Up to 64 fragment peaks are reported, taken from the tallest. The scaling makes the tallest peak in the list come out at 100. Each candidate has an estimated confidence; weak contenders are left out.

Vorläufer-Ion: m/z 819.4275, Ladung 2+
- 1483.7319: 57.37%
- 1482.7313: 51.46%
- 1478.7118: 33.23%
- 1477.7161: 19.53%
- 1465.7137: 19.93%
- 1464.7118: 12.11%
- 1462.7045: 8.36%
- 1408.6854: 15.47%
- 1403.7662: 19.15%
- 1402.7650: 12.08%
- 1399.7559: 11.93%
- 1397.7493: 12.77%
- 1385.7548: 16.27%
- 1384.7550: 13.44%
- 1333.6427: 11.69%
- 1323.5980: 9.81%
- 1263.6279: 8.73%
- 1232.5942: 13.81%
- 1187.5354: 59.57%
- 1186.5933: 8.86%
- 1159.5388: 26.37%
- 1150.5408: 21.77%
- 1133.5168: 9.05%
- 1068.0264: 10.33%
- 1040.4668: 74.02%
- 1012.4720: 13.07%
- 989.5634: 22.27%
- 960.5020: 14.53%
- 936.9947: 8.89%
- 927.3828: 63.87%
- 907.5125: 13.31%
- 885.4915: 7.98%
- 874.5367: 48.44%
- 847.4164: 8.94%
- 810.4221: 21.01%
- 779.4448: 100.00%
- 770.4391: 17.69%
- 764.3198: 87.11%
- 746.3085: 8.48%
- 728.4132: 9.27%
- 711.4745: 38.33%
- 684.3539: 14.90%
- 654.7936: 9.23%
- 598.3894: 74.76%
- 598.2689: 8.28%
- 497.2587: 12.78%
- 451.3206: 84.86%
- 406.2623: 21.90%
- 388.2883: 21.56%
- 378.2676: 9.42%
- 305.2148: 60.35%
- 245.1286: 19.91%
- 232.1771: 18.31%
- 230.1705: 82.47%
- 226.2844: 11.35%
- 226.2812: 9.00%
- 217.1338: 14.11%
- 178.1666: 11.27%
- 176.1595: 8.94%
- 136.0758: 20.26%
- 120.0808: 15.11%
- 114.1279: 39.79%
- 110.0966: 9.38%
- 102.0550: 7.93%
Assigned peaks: 451.32 [y_1], 598.39 [y_2], 711.47 [y_3], 874.54 [y_4], 989.56 [y_5], 1232.59 [y_6], 406.26 [b_1], 764.32 [b_3], 927.38 [b_4], 1040.47 [b_5], 1187.54 [b_6], 746.31 [b_3-18], 378.27 [a_1], 1012.47 [a_5], 1159.54 [a_6], 770.44 [parent-98^2], 810.42 [parent-18^2], 120.08 [F immonium], 136.08 [Y immonium], 305.21 [cleaved tag]
Ranked matches: {"[TMTpro]-TY[Phospho]DYLFK[TMTpro]": "high"}
Elemental formula: C63[13C]14H115N10[15N]4O22P
Theoretical neutral mass: 1636.8399 Da
Mass error: +0.3 ppm
Cleavages seen: 6 of 6
Residues the ladder does not order: none

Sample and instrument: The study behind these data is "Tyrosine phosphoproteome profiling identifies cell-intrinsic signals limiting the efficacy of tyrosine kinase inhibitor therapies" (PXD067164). Sample from Homo sapiens. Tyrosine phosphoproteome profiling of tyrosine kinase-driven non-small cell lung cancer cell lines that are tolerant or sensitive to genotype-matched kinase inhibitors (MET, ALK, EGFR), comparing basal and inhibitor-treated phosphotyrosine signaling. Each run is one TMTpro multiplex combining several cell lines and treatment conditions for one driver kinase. The sample: material: cultured cancer cells; medium: RPMI-1640 with 10% FBS; extract: phosphotyrosine peptide immunoprecipitation then Fe-NTA enrichment. The proteins underwent trypsin digestion. MS instrument: Orbitrap Exploris 480 | fragmentation: HCD.